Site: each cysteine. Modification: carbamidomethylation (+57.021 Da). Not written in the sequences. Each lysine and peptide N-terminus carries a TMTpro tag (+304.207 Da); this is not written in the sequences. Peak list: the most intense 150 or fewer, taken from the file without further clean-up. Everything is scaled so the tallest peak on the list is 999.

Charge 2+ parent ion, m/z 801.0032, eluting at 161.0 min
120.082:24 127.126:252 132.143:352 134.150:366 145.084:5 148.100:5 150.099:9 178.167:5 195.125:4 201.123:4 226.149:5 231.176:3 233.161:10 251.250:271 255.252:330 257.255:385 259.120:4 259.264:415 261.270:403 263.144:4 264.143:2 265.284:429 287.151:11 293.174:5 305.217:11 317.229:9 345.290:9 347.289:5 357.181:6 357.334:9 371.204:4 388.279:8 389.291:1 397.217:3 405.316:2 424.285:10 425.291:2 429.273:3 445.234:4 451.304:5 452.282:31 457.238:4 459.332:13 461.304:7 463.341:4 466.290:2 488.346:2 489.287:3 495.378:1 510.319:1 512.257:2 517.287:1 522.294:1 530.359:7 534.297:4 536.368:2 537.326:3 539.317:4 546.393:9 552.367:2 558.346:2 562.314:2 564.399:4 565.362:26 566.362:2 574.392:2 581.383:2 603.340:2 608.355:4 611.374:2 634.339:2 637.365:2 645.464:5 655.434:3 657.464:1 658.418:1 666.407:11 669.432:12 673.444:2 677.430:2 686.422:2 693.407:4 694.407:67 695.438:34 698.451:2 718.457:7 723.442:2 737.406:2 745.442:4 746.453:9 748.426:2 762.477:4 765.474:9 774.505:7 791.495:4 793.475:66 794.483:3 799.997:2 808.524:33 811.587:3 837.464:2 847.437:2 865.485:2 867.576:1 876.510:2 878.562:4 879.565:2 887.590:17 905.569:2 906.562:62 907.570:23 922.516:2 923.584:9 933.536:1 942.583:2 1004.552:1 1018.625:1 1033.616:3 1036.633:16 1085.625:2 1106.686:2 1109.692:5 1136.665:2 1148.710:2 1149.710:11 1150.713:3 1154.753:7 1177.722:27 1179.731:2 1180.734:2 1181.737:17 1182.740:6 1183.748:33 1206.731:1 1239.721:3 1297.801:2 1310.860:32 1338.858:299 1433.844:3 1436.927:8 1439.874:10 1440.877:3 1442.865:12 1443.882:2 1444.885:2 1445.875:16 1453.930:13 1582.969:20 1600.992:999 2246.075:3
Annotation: 695.438 y3 +KPF, 808.524 y4 +I, 1036.633 y6 +EV, 1149.710 y7 +L, 452.282 b1 +F, 565.362 b2 +L, 694.407 b3 +E, 793.475 b4 +V, 906.562 b5 +I, 1338.858 b6 +K, 718.457 b7++ +P, 677.430 y3-H2O, 791.495 y4-NH3, 1018.625 y6-H2O, 424.285 a1, 666.407 a3, 878.562 a5, 1310.860 a6, 1600.992 parent, 120.082 imm. F, 127.126 reporter, 132.143 reporter, 134.150 reporter, 425.291 a1 isotope, 566.362 b2 isotope, 794.483 b4 isotope, 879.565 a5 isotope, 907.570 b5 isotope, 1150.713 y7 isotope
Sequence: FLEVIKPF (confident)
Elemental formula: C67[13C]14H127N11[15N]4O17 | Matched intensity: 49% | Neutral mass: 1599.992 Da | Cleavage: one end was not made by the enzyme

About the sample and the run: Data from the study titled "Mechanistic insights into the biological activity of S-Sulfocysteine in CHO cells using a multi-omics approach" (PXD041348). The sample was obtained from Cricetulus griseus. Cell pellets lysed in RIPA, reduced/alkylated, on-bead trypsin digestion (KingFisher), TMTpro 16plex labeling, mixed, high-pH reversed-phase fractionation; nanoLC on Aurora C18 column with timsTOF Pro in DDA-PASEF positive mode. Conditions of this sample: run type: fraction series; strain: CHO-K1 GS; material: cells; extract: tryptic peptides, high pH reversed-phase fraction; fraction: fraction 4. Protease: trypsin. Data were collected on timsTOF Pro.